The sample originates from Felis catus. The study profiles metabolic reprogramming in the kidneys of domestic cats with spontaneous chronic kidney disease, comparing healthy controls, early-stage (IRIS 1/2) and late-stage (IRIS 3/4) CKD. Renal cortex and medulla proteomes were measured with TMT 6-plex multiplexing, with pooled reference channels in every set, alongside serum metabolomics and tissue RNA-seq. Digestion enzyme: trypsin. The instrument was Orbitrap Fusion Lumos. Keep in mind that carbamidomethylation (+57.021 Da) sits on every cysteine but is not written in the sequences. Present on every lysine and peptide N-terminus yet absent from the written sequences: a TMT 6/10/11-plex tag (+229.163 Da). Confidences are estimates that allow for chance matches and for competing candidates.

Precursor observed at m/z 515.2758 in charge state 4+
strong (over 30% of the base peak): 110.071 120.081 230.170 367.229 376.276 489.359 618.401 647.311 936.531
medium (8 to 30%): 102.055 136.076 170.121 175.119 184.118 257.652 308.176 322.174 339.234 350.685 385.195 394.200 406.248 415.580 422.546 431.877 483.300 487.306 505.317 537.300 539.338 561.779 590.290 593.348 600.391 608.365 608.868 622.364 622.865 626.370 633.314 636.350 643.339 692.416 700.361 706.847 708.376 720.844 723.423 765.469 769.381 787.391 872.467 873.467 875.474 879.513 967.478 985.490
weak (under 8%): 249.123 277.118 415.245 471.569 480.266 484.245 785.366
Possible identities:
1) HFEGSPTHGNFELK, almost certain, 99%
Theoretical neutral mass: 2057.0736 Da; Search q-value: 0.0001; From protein: Prostaglandin reductase 1 (PTGR1, A0ABI7WHF4); Location: 19-32; Measured neutral mass: 2057.074 Da
Fragment matches:
immonium E 102.055
immonium H 110.071
immonium F 120.081
b1^2 184.118
tag ion 230.170
internal FE-CO 249.123
b2^2 257.652
internal FE 277.118
b3^2 322.174
a1 339.234
b4^2 350.685
b1 367.229
y1 376.276
b5-H2O^2 385.195
b5^2 394.200
b10^3 431.877
b7-H2O^2 484.245
y2 489.359
y7^2 537.300
b8^2 561.779
b9^2 590.290
y3-H2O 600.391
y3 618.401
y9^2 636.350
b3 643.339
b10^2 647.311
b4 700.361
y11^2 708.376
b11^2 720.844
y4 765.469
b5-H2O 769.381
b12^2 785.366
b5 787.391
y5 879.513
y6 936.531
b7-H2O 967.478
b7 985.490